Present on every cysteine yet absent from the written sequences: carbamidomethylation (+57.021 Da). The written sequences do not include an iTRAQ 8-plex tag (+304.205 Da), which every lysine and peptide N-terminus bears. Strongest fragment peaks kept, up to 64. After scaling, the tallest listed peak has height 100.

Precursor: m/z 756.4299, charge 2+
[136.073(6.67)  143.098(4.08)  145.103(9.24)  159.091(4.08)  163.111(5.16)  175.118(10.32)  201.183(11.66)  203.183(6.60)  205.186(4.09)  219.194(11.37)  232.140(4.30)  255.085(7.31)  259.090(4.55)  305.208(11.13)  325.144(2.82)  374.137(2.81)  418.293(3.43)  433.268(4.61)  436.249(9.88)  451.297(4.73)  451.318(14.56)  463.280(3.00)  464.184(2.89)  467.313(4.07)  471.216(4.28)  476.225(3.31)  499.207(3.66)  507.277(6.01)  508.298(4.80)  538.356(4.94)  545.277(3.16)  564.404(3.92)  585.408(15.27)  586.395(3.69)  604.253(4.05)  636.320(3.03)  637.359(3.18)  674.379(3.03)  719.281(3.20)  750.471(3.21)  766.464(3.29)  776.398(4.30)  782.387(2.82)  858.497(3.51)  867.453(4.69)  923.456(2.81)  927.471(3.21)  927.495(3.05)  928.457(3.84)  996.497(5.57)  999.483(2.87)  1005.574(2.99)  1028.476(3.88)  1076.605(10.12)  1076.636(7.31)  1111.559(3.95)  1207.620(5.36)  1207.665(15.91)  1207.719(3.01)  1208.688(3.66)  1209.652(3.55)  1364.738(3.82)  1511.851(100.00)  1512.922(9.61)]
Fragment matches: precursor (1511.85), y5 (585.41), tag ion (305.21), y1 (175.12), y10 (1076.61), b1 (436.25), b8 (1111.56), y8 (858.50), b6 (927.47), y9 (1005.57)
ID: MAFTGDALLIR [0.90]
Modified residues: only the fixed ones
Formula: C61[13C]7H114N17[15N]O18S
Monoisotopic mass: 1510.8484 Da

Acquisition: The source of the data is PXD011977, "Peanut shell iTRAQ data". The specimen is from Arachis hypogaea. Digested with trypsin. Mass spectrometer: TripleTOF 5600.